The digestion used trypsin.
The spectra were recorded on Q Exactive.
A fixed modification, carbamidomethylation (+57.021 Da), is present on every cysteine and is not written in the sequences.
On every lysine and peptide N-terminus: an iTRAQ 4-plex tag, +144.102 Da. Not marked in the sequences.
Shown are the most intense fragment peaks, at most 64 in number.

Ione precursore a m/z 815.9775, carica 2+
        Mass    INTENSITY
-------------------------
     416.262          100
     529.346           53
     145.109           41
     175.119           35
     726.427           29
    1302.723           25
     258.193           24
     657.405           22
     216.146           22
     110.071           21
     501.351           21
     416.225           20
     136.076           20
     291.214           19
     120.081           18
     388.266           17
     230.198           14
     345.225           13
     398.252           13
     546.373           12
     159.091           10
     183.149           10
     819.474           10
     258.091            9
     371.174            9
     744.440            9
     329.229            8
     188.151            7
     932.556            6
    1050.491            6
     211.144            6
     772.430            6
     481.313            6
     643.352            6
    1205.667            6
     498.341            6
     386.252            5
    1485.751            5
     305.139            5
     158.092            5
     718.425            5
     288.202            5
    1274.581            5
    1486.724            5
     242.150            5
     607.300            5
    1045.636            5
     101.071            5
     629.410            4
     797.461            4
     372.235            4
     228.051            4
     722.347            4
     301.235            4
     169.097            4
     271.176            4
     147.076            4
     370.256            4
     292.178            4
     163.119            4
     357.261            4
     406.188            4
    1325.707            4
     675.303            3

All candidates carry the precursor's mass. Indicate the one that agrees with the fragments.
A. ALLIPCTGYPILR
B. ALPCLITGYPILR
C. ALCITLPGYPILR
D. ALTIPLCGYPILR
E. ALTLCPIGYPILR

B. b and y ions matched: 8 for A, 11 for B, 7 for C, 7 for D and 8 for E.

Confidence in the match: 0.99
Fragment ions: y1 (175.119) | y2 (288.202) | y4 (498.341) | y6 (718.425) | y7 (819.474) | y8 (932.556) | y9 (1045.636) | y10 (1205.667) | y11 (1302.723) | b1 (216.146) | b2 (329.229) | y1-NH3 (158.092) | y2-NH3 (271.176) | y4-NH3 (481.313) | y11-NH3²⁺ (643.352) | a1 (188.151) | a2 (301.235) | int. LPC (371.174) | immonium Y (136.076) | intact tag (145.109)